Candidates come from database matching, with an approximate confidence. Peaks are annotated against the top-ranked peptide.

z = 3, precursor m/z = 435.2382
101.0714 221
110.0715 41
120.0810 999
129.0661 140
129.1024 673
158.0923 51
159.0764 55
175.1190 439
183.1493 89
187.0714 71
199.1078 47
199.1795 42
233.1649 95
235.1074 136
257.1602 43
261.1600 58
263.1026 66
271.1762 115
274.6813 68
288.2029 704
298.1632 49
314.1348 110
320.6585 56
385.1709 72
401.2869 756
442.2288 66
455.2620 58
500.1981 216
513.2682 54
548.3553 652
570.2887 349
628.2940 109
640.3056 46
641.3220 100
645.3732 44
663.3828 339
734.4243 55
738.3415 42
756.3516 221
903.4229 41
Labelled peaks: 175.1190 y1, 288.2029 y2, 401.2869 y3, 548.3553 y4, 274.6813 y4++, 663.3828 y5, 734.4243 y6, 129.0661 b2, 257.1602 b3, 455.2620 b5, 570.2887 b6, 641.3220 b7, 756.3516 b8, 903.4229 b9, 158.0923 y1-NH3, 271.1762 y2-NH3, 645.3732 y5-H2O, 120.0810 b3-H2O++, 738.3415 b8-H2O, 101.0714 a2, 159.0764 internal DA-CO, 187.0714 internal DA, 199.1078 internal PT, 233.1649 internal FL-CO, 235.1074 internal DF-CO, 261.1600 internal FL, 263.1026 internal DF, 314.1348 internal PTD, 385.1709 internal PTDA, 442.2288 internal KPTD, 500.1981 internal PTDAD
Ranking: {"GAKPTDADFLLR": 0.99}
Modified residues: none
Molecular formula: C58H94N16O18
Error: -0.3 ppm
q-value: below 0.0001

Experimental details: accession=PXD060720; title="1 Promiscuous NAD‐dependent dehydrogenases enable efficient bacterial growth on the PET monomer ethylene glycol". Sample: Paracoccus denitrificans SD1. The sample: material: cells. Enzymatic digestion was performed using trypsin. Instrument and fragmentation method: Orbitrap Exploris 480, HCD.